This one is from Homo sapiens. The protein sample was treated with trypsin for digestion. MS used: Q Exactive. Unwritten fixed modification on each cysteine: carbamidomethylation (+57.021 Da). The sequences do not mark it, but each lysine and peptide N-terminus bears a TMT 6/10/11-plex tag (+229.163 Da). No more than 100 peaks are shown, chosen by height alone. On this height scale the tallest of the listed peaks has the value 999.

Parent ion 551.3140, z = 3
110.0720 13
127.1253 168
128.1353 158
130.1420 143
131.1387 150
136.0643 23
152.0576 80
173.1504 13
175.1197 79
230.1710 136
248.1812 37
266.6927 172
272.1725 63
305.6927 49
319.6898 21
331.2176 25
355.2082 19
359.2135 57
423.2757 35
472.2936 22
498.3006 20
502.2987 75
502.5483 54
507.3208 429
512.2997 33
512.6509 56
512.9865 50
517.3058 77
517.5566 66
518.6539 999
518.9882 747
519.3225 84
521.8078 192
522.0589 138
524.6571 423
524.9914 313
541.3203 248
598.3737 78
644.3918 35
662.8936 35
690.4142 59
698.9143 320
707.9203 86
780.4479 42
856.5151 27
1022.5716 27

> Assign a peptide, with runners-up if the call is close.
ELS(ph)PAALEKR
How sure: 99%

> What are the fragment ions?
tag reporter: 127.1253
tag reporter: 128.1353
tag reporter: 130.1420
tag reporter: 131.1387
y1: 175.1197
cleaved tag: 230.1710
y2++: 266.6927
y3++: 331.2176
b1: 359.2135
y5++: 423.2757
b2: 472.2936
y7++: 507.3208
precursor-H3PO4+++: 518.6539
precursor-H3PO4+++ M+1: 518.9882
precursor-H3PO4+++ M+2: 519.3225
b3-H3PO4: 541.3203
y9-H3PO4++: 598.3737
y3-NH3: 644.3918
b9-H3PO4++: 690.4142
b6-H3PO4: 780.4479
b8-H3PO4: 1022.5716

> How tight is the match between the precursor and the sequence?
Calculation gives m/z 551.3110, hence an error of +5.4 ppm.